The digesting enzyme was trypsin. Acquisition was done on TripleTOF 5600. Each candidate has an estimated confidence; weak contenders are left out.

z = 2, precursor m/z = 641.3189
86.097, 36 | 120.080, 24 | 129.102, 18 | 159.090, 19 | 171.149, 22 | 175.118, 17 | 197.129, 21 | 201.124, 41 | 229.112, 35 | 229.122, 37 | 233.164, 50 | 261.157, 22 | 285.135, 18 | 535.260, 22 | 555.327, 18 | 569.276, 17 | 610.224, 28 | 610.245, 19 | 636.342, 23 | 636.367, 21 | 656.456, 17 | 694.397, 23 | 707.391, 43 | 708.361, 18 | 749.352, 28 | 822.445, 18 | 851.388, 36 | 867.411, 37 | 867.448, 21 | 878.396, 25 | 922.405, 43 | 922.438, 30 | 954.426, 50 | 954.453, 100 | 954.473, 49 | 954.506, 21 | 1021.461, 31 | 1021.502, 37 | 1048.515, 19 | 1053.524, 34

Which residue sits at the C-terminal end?
Arginine (R).

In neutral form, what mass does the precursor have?
1280.623 Da, i.e. (m/z − 1.00728) × 2.

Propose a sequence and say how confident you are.
DLVSC(+57.02)AYQVAR, 99%

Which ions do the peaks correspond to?
86.097 immonium L/I | 175.118 y1 | 201.124 a2 | 229.122 b2 | 636.342 y5 | 707.391 y6 | 867.411 y7 | 954.453 y8 | 1053.524 y9

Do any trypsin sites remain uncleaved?
No missed sites.

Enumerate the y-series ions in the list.
y1, y5, y6, y7, y8 and y9.

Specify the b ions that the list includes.
b2.